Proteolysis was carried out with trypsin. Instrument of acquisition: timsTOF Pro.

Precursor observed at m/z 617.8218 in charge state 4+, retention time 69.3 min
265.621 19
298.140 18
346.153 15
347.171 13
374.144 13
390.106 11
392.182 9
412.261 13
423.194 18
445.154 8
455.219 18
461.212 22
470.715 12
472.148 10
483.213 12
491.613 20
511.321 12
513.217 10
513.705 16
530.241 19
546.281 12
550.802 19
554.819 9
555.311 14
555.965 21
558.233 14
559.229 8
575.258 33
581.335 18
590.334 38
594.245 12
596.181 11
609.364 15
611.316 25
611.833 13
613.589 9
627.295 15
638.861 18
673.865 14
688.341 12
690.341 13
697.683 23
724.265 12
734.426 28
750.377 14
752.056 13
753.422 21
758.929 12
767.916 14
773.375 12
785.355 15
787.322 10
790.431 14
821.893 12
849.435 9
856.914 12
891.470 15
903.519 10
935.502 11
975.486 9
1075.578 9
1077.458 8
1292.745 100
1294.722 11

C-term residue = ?
Lysine, i.e. K.

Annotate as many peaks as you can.
y6 (734.426); y9^2 (554.819); y10^2 (590.334); y11 (1292.745); y13^2 (753.422); y14^3 (555.965); b3 (347.171); b4 (461.212); b5 (575.258); b6 (688.341); b9 (1077.458); y10-18^2 (581.335); b5-17 (558.233); b7-18 (785.355); internal-DC[Carbamidomethyl]N (390.106)

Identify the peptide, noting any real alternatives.
AFQNNIDC[Carbamidomethyl]NVIALNFHHTLVK
Confidence: 99%
Next best: nothing close

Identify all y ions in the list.
y6, y9, y10, y11, y13 and y14.